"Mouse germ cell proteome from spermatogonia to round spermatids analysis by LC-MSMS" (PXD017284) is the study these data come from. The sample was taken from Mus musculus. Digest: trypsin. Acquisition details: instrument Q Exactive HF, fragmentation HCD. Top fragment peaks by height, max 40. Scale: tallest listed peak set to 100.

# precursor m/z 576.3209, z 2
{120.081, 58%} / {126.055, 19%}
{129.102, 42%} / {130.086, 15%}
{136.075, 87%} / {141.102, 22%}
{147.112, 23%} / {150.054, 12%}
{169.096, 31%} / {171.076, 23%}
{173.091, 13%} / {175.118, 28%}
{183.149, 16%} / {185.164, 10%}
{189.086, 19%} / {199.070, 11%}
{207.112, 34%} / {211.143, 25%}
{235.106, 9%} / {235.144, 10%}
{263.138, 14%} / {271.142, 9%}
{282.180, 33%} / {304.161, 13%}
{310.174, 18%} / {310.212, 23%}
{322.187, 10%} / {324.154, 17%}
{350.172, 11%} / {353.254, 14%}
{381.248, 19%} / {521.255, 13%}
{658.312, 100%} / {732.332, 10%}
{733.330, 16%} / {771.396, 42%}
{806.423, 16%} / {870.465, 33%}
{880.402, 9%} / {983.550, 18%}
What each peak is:
175.118	y1 +R
304.161	y2 +E
658.312	y6
771.396	y7 +L
870.465	y8 +V
983.550	y9 +L
169.096	b2 +AP
282.180	b3 +L
381.248	b4 +V
141.102	a2
353.254	a4
310.212	internal PLV
Assignment: APLVLPAGEER (confidence 99%)
Mods: none; Molecular formula: C51H86N14O16; Mass error: -6.4 ppm; Intensity explained: 40%; Bond coverage: 6 of 10; Observed mass: 1150.627 Da; Stretches of unproven order: A1-P2, P6-E9